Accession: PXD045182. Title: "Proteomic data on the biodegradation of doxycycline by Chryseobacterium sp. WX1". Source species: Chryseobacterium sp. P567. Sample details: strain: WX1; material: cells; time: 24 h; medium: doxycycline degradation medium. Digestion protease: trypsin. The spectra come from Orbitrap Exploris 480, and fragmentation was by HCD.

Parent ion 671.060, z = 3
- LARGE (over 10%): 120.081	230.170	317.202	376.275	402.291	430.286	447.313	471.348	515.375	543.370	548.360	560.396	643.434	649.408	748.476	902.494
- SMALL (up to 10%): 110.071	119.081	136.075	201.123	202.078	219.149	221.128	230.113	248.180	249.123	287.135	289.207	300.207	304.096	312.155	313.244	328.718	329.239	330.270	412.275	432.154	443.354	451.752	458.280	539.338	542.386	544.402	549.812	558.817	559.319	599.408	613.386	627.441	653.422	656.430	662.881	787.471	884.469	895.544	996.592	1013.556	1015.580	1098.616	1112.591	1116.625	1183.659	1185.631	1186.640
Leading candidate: K[+229.1629]IQGMDITFVTTAK[+229.1629], fairly high or [+229.1629]-KIQGMDITFVTTAK[+229.1629], very low
Mods: a TMT 6/10/11-plex tag on K1 and a TMT 6/10/11-plex tag on K14
Formula: C85[13C]8H157N19[15N]2O25S
Calculated monoisotopic mass: 2010.1589 Da
Intensity explained: 49%
Backbone bonds with an ion: 12 of 13
Measured neutral mass: 2010.158 Da
Fragment ions (first sequence): [(376.275, "y1"), (447.313, "y2"), (548.360, "y3"), (649.408, "y4"), (748.476, "y5"), (895.544, "y6"), (996.592, "y7"), (471.348, "b2"), (599.408, "b3"), (300.207, "b3^2"), (656.430, "b4"), (328.718, "b4^2"), (787.471, "b5"), (902.494, "b6"), (451.752, "b6^2"), (1015.580, "b7"), (1116.625, "b8"), (558.817, "b8^2"), (430.286, "y2-NH3"), (1098.616, "b8-H2O"), (549.812, "b8-H2O^2"), (330.270, "a1"), (443.354, "a2"), (201.123, "internal-VT"), (221.128, "internal-TF-CO"), (249.123, "internal-TF"), (304.096, "internal-GMD"), (432.154, "internal-QGMD"), (120.081, "immonium F"), (230.170, "whole tag"), (559.319, "b8^2+i")]